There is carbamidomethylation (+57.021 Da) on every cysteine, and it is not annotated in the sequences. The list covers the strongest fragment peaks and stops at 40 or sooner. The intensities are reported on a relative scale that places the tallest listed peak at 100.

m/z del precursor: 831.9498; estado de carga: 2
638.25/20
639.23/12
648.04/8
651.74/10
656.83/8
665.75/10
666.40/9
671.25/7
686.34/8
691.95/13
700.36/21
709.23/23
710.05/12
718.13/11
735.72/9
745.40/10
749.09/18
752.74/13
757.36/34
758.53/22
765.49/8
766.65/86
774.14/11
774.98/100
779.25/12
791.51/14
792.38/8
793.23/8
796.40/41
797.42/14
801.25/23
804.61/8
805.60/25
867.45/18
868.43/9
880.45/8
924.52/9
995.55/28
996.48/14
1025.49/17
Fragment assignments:
796.40: y7
924.52: y8 +K
1025.49: y9 +T
638.25: b5
867.45: b7 +TK
995.55: b8 +K
766.65: b13++
765.49: y13-H2O++
797.42: y7 isotope
868.43: b7 isotope
996.48: b8 isotope
Likeliest peptide: DRHTKTKKSTFSNL
Estimated confidence: very high
Modified residues: none | Elemental formula: C71H119N23O23 | Error: +0.1 ppm | Matched intensity: 36% | Cleavages seen: 5 of 13 | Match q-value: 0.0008 | Protein: Eukaryotic translation initiation factor 3 subunit B (SPAC25G10.08, Q10425)

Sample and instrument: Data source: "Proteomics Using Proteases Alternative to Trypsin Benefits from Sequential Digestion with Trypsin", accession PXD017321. Taxonomy: Schizosaccharomyces pombe OY26. Cells lysed in RIPA with protease inhibitors, short in-gel run on 4-12% Bis-Tris gel, reduction/alkylation, in-gel digestion (AspN or GluC, 16 h), C18 StageTip desalting; nanoLC C18 110 min gradient, Orbitrap Elite, top-20 CID in ion trap. The peptides come from proteins digested with Asp-N. Peptides were fragmented with CID and the spectra were recorded on LTQ Orbitrap Elite. Fragment masses are of low resolution, good to about 0.5 m/z.